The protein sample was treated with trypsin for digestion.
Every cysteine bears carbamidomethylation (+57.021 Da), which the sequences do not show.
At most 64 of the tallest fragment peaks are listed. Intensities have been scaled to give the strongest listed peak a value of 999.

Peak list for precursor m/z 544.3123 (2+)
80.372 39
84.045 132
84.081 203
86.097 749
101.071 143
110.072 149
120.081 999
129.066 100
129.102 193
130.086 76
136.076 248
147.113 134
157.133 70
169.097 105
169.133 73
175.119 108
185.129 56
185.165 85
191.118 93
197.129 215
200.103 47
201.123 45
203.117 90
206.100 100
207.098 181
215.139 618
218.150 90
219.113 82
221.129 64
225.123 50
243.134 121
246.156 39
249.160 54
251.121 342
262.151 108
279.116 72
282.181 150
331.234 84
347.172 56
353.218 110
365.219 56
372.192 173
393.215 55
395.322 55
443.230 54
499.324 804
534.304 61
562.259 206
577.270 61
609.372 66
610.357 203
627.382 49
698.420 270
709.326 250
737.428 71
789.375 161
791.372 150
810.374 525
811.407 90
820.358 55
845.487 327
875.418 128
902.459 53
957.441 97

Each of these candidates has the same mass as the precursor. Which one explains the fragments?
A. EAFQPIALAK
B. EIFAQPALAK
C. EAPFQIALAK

EIFAQPALAK (B). The b and y ions that match come to 3 for A, 8 for B and 3 for C.

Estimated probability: 0.99
Ion assignments: 84.05: E-H2O immonium, 84.08: K-NH3 immonium, 86.10: L/I immonium, 101.07: Q immonium, 120.08: F immonium, 129.10: y1-H2O, 130.09: y1-NH3, 147.11: y1, 157.13: int AL-CO, 169.10: int PA, 185.13: int AL, 191.12: int FA-CO, 200.10: int AQ, 201.12: y2-NH3, 215.14: a2, 218.15: y2, 219.11: int FA, 225.12: b2-H2O, 243.13: b2, 282.18: int PAL, 331.23: y3, 347.17: int FAQ, 353.22: int PALA, 372.19: b3-H2O, 443.23: b4-H2O, 499.32: y5, 610.36: y6-NH3, 627.38: y6, 698.42: y7, 845.49: y8
Likely interfering peptide: MFTFGNESR, 2+, precursor 544.75. Ions: 175.12: y1, 262.15: y2, 279.12: b2, 562.26: y5, 709.33: y6, 810.37: y7, 957.44: y8